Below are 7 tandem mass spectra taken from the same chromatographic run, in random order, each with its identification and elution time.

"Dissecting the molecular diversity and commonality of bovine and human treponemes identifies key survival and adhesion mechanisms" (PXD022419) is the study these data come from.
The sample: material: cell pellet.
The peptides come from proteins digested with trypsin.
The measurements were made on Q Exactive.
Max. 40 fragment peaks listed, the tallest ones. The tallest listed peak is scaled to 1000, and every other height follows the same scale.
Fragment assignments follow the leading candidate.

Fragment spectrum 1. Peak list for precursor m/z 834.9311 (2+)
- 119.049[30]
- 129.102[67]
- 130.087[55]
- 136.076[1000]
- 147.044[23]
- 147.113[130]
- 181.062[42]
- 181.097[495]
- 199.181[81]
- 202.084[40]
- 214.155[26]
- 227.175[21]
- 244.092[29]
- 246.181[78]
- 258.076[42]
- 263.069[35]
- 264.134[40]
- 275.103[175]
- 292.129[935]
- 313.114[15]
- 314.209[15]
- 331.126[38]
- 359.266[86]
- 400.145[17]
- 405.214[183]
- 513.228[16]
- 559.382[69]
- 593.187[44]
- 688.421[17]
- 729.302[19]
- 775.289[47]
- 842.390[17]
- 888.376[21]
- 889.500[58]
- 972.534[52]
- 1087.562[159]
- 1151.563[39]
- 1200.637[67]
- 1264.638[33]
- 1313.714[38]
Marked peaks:
- immonium Y, 136.076
- b2+, 292.129
- b3+, 405.214
- b2-NH3+, 275.103
- y10-CH4SO+, 1087.562
- y1+, 147.113
- y3+, 359.266
- int(LI-CO), 199.181
- y2+, 246.181
- y5+, 559.382
- y1-H2O+, 129.102
- y8+, 889.500
- y1-NH3+, 130.087
- y9-CH4SO+, 972.534
- int(SN), 202.084
- a2+, 264.134
- y10+, 1151.563
- int(SNE), 331.126
- int(DM(+15.99)), 263.069
- y11+, 1264.638
- int(NE), 244.092
- int(LI), 227.175
- y6+, 688.421
- int(SNE-H2O), 313.114
- int(SIL), 314.209
Suggested sequence: YQLIDM(+15.99)SNESILVK
Certainty: 0.99
RT (min): 54.8

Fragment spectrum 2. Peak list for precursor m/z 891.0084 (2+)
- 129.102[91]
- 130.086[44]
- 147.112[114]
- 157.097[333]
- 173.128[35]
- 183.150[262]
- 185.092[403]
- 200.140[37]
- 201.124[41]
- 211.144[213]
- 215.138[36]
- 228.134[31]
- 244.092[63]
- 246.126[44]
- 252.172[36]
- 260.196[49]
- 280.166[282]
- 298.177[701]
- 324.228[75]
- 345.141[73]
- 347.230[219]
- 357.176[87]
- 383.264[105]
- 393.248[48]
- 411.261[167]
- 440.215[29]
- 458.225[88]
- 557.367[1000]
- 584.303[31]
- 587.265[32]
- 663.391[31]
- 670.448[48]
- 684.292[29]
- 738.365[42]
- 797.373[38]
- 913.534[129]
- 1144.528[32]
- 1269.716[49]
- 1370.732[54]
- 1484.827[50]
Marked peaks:
- y5+, 557.367
- b3+, 298.177
- b2+, 185.092
- a2+, 157.097
- b3-H2O+, 280.166
- int(PI-CO), 183.150
- y3+, 347.230
- int(PI), 211.144
- b4+, 411.261
- y8+, 913.534
- y1+, 147.112
- a4+, 383.264
- y1-H2O+, 129.102
- int(LTEN), 458.225
- int(ENI), 357.176
- int(PIL), 324.228
- int(TEN), 345.141
- int(EN), 244.092
- y12+, 1370.732
- y11+, 1269.716
- y2+, 260.196
- y6+, 670.448
- b4-H2O+, 393.248
- y1-NH3+, 130.086
- b7-NH3+, 738.365
- int(LS), 201.124
- int(NI-CO), 200.140
- int(LT), 215.138
- int(LS-CO), 173.128
- int(NI), 228.134
Suggested sequence: SPILTENIENIPLSIK
Certainty: 0.99
RT (min): 65.9

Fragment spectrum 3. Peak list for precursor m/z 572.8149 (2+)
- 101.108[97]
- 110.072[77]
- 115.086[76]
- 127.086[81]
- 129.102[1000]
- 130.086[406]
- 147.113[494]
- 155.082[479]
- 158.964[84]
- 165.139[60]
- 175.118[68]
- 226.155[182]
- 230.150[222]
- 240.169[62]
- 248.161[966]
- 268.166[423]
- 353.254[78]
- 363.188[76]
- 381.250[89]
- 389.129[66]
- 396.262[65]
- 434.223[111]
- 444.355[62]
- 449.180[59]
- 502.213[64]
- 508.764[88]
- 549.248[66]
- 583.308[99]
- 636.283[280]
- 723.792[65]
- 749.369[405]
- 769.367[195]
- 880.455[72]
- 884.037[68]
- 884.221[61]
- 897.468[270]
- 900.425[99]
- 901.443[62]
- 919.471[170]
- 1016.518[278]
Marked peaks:
- y1-H2O+, 129.102
- y2+, 248.161
- y1+, 147.113
- int(PG), 155.082
- int(PGI), 268.166
- y1-NH3+, 130.086
- y7+, 749.369
- y6+, 636.283
- y10+, 1016.518
- b9+, 897.468
- y2-H2O+, 230.150
- b2+, 226.155
- y9+, 919.471
- y4+, 434.223
- int(PGILSD), 583.308
- a1+, 101.108
- int(PGIL), 381.250
- y10++, 508.764
- int(PG-CO), 127.086
- y3+, 363.188
- int(SDAD), 389.129
- y5+, 549.248
- b4+, 396.262
Suggested sequence: KPGILSDADTK
Certainty: 0.99
RT (min): 25.9

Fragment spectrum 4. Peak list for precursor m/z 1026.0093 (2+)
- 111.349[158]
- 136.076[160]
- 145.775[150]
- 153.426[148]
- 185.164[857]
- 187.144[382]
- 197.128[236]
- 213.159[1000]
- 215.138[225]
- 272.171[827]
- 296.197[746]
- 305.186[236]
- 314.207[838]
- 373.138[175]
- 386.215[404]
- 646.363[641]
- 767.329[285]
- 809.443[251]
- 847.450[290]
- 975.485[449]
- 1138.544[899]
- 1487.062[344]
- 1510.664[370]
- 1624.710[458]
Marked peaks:
- b2+, 213.159
- y9+, 1138.544
- a2+, 185.164
- b3+, 314.207
- y2+, 272.171
- b3-H2O+, 296.197
- y5+, 646.363
- y13+, 1624.710
- y8+, 975.485
- y3+, 386.215
- int(LT-CO), 187.144
- y12+, 1510.664
- int(LT-H2O), 197.128
- int(LT), 215.138
- immonium Y, 136.076
Suggested sequence: VLTINDEQYEAELFNPR
Certainty: 0.99
RT (min): 63.9

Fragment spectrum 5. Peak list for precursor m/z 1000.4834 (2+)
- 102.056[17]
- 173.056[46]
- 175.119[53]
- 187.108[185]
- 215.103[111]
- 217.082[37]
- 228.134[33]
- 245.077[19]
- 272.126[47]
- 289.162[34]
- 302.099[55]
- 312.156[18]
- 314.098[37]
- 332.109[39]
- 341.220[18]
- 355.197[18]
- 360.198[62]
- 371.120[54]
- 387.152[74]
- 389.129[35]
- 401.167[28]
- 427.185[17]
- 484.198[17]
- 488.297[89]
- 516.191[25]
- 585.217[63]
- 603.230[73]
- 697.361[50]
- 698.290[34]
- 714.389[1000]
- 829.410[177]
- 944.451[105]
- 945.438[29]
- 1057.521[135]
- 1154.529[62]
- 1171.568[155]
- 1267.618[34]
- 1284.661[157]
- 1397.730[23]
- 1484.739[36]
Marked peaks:
- y6+, 714.389
- a2+, 187.108
- b8+, 829.410
- y11+, 1284.661
- b11+, 1171.568
- y9+, 1057.521
- b2+, 215.103
- y8+, 944.451
- y4+, 488.297
- b4+, 387.152
- b6+, 603.230
- b6-H2O+, 585.217
- b11-NH3+, 1154.529
- y3+, 360.198
- int(GDE), 302.099
- y1+, 175.119
- y6-NH3+, 697.361
- b3+, 272.126
- int(GD), 173.056
- int(DES), 332.109
- int(DES-H2O), 314.098
- int(ES), 217.082
- int(GDES), 389.129
- b7-H2O+, 698.290
- y2+, 289.162
- y11-NH3+, 1267.618
- int(LN), 228.134
- int(VGDE), 401.167
- b5+, 516.191
- y12+, 1397.730
- int(DE), 245.077
- int(PEK), 355.197
- int(ILN), 341.220
- immonium E, 102.056
Suggested sequence: DVGDESILNIDDPEKANR
Certainty: 0.99
RT (min): 51.4

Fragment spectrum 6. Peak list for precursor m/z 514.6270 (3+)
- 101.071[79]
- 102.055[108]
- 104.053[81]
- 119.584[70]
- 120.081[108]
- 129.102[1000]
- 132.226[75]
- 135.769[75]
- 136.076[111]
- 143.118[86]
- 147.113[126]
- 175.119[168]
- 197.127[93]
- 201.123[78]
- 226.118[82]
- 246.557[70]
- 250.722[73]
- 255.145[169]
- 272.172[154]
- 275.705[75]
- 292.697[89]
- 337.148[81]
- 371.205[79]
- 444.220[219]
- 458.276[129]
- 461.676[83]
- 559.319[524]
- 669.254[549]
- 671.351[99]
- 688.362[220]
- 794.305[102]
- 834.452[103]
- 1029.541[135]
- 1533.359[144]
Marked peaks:
- y5+, 559.319
- y6+, 688.362
- y2-NH3+, 255.145
- y1+, 175.119
- y2+, 272.172
- y4+, 458.276
- immonium E, 102.055
- b2-H2O++, 120.081
- immonium Q, 101.071
- b3+, 371.205
Suggested sequence: KQNKIEIETSVPR
Certainty: 0.98
RT (min): 30.0

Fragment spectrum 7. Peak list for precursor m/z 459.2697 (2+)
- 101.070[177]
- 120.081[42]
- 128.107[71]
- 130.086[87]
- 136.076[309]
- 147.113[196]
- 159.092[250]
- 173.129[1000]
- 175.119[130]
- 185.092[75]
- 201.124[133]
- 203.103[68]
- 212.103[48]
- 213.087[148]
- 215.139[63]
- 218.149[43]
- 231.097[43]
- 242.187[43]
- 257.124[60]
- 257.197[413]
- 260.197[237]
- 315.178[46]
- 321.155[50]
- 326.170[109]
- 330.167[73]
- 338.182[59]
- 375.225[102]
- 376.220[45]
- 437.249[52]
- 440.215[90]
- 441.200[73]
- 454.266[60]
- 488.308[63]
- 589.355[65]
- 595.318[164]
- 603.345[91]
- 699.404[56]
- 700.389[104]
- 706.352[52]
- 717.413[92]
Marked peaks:
- a2+, 173.129
- y2+, 260.197
- y1+, 147.113
- immonium Q, 101.070
- b2+, 201.124
- y6-NH3+, 700.389
- y3+, 375.225
- y6+, 717.413
- y1-NH3+, 130.086
- int(TID), 330.167
- y5+, 589.355
- int(TI), 215.139
- y4+, 488.308
- y6-H2O+, 699.404
- y2-H2O+, 242.187
Suggested sequence: SIQTIDLK
Certainty: 0.99
RT (min): 38.3